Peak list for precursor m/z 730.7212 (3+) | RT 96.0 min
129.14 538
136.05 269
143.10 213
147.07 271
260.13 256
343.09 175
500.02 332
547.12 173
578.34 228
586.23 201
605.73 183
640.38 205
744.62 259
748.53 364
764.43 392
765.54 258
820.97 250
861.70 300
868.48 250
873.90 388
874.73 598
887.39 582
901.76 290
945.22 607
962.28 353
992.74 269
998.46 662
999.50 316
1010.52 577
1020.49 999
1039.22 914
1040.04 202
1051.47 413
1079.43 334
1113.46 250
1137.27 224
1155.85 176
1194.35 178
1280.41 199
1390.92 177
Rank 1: LGMDYDERVLPSIVNEVLK
Certainty: almost certain, 99%
Other candidates: none found
Elemental formula: C97H160N24O31S
Theoretical neutral mass: 2189.1402 Da
Precursor error: +0.7 ppm
Matched intensity: 50%
Bond coverage: 10 of 18
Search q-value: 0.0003
From protein: Prohibitin (phb2.S, Q6DEB3)
Organism: Xenopus laevis
Neutral mass: 2189.142 Da
Order taken from the database: Y5-D6, E7-R8, P11-V17
Peaks accounted for: 129.14 -> y1-H2O, 136.05 -> immonium Y, 143.10 -> a2, 147.07 -> y1, 260.13 -> y2, 500.02 -> y9++, 586.23 -> y15-H2O+++ or y15-NH3+++, 605.73 -> y11++, 748.53 -> y13++, 887.39 -> y15++, 945.22 -> y16++, 962.28 -> b8-H2O, 998.46 -> y9, 999.50 -> y9 iso1, 1010.52 -> y17++, 1039.22 -> y18++, 1079.43 -> b9

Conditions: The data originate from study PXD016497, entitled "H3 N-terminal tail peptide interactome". Sample source (organism): Xenopus laevis. Sample details: material: egg extract; extract: biotinylated H3.3 N-terminal tail peptide pull-down, streptavidin beads. Cleaved with trypsin. The fragmentation method was HCD, and the measurements were made on Orbitrap Fusion. Expect fragment mass errors of up to 0.5 m/z.